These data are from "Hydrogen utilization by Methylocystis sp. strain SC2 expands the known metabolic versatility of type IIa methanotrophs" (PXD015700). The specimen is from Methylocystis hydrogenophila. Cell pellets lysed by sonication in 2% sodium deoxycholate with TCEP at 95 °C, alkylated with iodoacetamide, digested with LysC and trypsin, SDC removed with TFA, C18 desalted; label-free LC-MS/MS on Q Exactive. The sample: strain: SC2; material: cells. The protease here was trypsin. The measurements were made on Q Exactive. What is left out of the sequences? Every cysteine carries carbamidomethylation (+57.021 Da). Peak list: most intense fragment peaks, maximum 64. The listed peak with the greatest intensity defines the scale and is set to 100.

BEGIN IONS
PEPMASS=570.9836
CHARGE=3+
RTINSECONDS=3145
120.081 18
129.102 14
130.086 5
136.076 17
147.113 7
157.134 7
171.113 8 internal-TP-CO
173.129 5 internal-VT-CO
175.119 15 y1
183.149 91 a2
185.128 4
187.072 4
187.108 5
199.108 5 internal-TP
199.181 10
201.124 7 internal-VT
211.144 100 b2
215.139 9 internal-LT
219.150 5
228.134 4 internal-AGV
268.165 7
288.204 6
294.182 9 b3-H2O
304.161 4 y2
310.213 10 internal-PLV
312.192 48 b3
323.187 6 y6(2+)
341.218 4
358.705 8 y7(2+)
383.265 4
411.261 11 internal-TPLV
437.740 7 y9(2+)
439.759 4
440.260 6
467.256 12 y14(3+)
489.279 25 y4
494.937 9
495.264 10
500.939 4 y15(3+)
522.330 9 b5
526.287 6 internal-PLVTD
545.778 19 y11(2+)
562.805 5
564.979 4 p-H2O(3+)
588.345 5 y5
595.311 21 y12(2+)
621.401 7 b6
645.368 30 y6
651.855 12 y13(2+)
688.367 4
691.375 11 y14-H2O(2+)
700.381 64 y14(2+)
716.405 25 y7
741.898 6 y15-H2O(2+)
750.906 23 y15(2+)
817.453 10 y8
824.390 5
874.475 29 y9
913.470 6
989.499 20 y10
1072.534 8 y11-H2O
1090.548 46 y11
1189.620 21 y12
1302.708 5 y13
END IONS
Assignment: PLTPLVTDGTAGVGKER
Confidence: 0.99
Elemental formula: C74H127N21O25
Precursor mass error: -1.3 ppm
Intensity explained: 82%
Backbone bonds with an ion: 14 of 16